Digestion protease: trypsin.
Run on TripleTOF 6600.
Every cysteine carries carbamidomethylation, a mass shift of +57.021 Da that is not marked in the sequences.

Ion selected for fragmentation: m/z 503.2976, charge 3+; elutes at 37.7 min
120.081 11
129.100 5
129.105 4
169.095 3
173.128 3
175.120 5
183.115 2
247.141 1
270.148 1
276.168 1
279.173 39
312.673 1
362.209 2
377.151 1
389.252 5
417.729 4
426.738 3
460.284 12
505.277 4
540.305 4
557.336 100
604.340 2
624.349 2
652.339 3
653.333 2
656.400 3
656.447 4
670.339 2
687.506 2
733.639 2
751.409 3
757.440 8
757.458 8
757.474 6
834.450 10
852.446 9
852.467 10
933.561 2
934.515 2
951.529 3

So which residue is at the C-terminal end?
Arginine, R.

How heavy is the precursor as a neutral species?
1506.871 Da, i.e. (m/z − 1.00728) × 3.

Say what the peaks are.
y1 at 175.12, y3 at 389.25, y4 at 460.28, y5 at 557.34, y5(2+) at 279.17, y6 at 656.40, y7 at 757.46, b2 at 276.17, b4 at 505.28, b5 at 652.34, b6 at 751.41, b7 at 852.47, b7(2+) at 426.74, b8 at 951.53, y5-17 at 540.31, b7-18 at 834.45, b7-18(2+) at 417.73, b8-17 at 934.52, a5 at 624.35, int(PA) at 169.10, int(FV) at 247.14, int(PAT) at 270.15, F immonium at 120.08, b5 M+1 at 653.33

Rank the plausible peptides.
  FKQTFVTVPATLR: 90%

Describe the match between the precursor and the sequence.
The m/z calculates to 503.2926, so the error is +10.0 ppm.

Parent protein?
Peroxidase (VitviT2T_010913, A0ABY9C964), residues 53 to 65; number of other genes with the same peptide: 1.

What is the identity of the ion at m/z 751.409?
The ion at m/z 751.409 is b6, corresponding to the first 6 residues (FKQTFV), charge 1+.